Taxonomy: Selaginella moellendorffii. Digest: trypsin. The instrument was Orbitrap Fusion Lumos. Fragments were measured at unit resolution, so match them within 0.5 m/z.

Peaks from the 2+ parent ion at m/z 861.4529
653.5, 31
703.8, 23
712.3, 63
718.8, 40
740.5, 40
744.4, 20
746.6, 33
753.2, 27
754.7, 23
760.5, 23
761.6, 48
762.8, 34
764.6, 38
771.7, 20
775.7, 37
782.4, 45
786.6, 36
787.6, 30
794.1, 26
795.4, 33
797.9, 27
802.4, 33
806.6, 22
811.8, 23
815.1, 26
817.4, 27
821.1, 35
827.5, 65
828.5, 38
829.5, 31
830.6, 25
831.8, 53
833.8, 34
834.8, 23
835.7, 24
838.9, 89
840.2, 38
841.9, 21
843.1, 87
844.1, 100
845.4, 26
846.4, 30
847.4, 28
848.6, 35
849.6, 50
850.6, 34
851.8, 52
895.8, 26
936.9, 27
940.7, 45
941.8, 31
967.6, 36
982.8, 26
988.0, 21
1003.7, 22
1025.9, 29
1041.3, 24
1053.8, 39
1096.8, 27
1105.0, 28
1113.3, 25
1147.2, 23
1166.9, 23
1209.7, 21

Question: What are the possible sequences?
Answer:
1) TANPTALLLSSAM[+15.9949]M[+15.9949]LR: secure, 99%

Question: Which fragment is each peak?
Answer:
827.5  y7+
940.7  y8+
740.5  y6+
1053.8  y9+
828.5  y7+ isotope
775.7  y14++
653.5  y5+
941.8  y8+ isotope
895.8  b9+
982.8  b10+
1166.9  y10+

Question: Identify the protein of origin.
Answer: Isopropylmalate dehydrogenase-like domain-containing protein (SELMODRAFT_231507, D8RG96), residues 277 to 292 (other genes whose proteins hold it: 1).

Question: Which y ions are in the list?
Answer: y5, y6, y7, y8, y9, y10 and y14.

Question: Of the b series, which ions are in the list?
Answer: b9 and b10.